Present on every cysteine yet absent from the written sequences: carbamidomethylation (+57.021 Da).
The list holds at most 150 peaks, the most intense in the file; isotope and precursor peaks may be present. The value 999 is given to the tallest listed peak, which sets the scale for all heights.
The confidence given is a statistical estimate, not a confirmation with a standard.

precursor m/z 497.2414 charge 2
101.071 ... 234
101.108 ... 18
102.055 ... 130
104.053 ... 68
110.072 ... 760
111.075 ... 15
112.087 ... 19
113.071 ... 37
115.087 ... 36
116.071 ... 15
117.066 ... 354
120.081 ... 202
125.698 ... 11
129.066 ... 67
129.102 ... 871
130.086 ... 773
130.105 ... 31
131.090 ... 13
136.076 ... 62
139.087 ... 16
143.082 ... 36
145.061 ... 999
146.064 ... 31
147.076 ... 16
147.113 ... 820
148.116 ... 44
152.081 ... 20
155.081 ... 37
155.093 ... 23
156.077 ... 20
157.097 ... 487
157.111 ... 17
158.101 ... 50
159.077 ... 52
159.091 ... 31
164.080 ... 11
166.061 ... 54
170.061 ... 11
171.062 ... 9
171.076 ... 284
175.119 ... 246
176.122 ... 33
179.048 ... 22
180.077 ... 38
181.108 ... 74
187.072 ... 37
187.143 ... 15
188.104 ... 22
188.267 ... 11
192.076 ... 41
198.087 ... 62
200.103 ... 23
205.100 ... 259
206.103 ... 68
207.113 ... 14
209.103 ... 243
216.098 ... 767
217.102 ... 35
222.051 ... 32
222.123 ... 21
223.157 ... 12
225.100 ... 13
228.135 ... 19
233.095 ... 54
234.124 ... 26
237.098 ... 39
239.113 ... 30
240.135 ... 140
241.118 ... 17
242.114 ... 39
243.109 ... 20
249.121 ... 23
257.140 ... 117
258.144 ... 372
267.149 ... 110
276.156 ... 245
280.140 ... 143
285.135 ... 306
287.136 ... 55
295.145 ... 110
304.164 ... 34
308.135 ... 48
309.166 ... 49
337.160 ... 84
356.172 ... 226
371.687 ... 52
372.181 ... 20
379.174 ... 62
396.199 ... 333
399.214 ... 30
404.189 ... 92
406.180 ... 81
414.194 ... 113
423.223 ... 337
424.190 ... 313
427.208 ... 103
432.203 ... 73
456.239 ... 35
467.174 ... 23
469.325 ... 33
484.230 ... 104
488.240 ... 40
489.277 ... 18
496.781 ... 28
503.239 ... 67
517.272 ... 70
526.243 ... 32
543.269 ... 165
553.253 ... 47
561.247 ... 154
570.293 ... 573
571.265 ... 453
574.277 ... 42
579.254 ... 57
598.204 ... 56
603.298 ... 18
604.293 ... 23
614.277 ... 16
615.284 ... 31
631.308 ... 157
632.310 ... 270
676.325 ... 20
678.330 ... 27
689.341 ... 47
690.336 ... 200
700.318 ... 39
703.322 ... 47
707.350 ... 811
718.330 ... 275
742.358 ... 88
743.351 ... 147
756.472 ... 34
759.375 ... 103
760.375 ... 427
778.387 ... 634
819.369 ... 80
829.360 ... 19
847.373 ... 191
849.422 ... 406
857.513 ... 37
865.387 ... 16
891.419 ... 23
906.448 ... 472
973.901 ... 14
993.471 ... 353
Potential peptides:
  SGAAHFFEK | 99%
Modifications: none; Theoretical neutral mass: 992.4716 Da; Error: -3.4 ppm; Share of listed intensity explained: 74%; Bonds covered: 8 of 8; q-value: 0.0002; Neutral mass: 992.468 Da
Labelled peaks: int. GA-CO (101.071); Imm-K (101.108); Imm-E (102.055); Imm-H (110.072); Imm-H iso1 (111.075); int. AA-CO (115.087); a2 (117.066); Imm-F (120.081); int. GA (129.066); y1-H2O (129.102); y1-NH3 (130.086); y1-H2O iso1 (130.105); y1-NH3 iso1 (131.090); int. AA (143.082); b2 (145.061); b2 iso1 (146.064); y1 (147.113); y1 iso1 (148.116); int. AH-CO (181.108); a3 (188.104); b3-H2O (198.087); int. GAA (200.103); int. AH (209.103); b3 (216.098); b3 iso1 (217.102); int. HF-CO (257.140); y2-H2O (258.144); int. FF-CO (267.149); y2 (276.156); int. AAH (280.140); int. HF (285.135); b4 (287.136); int. FF (295.145); int. GAAH (337.160); int. AHF (356.172); a5 (396.199); b5-H2O (406.180); y3 (423.223); b5 (424.190); int. AAHF (427.208); int. HFF (432.203); precursor-H2O++ (488.240); int. AHFF (503.239); a6 (543.269); b6-H2O (553.253); int. HFFE (561.247); y4 (570.293); b6 (571.265); y5-H2O (689.341); a7 (690.336); b7-H2O (700.318); y5 (707.350); b7 (718.330); y6-H2O (760.375); y6 (778.387); b8-H2O (829.360); b8 (847.373); y7 (849.422); y8 (906.448)

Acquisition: Proteins were digested with trypsin. Measurements were performed with Orbitrap Fusion as the instrument. Fragments with a clear isotope pattern were recalculated as singly charged ions.